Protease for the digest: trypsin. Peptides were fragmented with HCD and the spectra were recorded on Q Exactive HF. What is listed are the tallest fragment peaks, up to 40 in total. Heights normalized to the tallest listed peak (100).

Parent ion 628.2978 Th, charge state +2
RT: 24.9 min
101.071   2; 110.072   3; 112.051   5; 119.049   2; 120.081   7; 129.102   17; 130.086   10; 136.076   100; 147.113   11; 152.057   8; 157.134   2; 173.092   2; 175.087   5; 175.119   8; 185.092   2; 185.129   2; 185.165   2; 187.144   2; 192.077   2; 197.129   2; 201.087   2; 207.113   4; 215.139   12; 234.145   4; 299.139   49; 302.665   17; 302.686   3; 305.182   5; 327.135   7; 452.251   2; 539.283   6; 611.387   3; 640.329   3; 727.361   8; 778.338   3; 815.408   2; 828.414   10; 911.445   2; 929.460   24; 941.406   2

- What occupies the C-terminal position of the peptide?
  Lysine, written K.

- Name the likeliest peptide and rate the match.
  YYTTSTSFASK [0.99]

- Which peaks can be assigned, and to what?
  m/z 120.081: Imm-F
m/z 129.102: y1-H2O+
m/z 130.086: y1-NH3+
m/z 136.076: Imm-Y
m/z 147.113: y1+
m/z 234.145: y2+
m/z 299.139: a2+
m/z 305.182: y3+
m/z 327.135: b2+
m/z 452.251: y4+
m/z 539.283: y5+
m/z 640.329: y6+
m/z 727.361: y7+
m/z 828.414: y8+
m/z 911.445: y9-H2O+
m/z 929.460: y9+

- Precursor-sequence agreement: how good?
  Compared with the calculated m/z (628.2957), the error amounts to +3.4 ppm.